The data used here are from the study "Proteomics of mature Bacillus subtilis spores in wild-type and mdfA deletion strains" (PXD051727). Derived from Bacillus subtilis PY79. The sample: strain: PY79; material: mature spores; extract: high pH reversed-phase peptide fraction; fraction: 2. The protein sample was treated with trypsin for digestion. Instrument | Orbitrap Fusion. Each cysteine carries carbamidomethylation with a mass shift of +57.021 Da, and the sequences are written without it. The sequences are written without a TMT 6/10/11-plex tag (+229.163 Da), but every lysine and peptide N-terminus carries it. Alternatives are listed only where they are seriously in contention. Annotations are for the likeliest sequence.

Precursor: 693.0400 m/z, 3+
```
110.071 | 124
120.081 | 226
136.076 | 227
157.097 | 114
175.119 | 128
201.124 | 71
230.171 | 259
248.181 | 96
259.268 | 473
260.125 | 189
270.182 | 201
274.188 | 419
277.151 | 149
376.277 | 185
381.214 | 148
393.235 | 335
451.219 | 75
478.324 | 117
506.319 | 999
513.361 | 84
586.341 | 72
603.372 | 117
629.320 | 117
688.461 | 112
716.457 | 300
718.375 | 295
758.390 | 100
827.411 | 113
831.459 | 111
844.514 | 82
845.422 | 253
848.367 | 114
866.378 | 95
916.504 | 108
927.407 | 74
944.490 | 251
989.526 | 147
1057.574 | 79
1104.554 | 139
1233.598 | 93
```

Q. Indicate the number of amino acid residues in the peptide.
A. 16 residues in total.

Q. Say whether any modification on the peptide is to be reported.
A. Modifications to report: none.

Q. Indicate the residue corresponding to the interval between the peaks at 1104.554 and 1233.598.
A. For a gap of 129.044, the match is glutamate (E), with residue mass 129.043.

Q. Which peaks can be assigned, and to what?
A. 136.076 (imm Y), 175.119 (y1), 201.124 (internal IS), 230.171 (cleaved tag), 274.188 (y2), 393.235 (b1), 478.324 (a2), 506.319 (b2), 603.372 (b3), 688.461 (a4), 716.457 (b4), 718.375 (y6), 831.459 (y7), 844.514 (b5), 989.526 (y9), 1104.554 (y10), 1233.598 (y11)

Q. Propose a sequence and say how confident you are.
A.
1. YIPLQEDGTISLEDVR [very strong, 99%]

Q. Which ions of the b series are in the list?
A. b1, b2, b3, b4 and b5.

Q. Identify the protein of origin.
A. Cysteine desulfurase SufS (sufS, O32164), residues 141 to 156.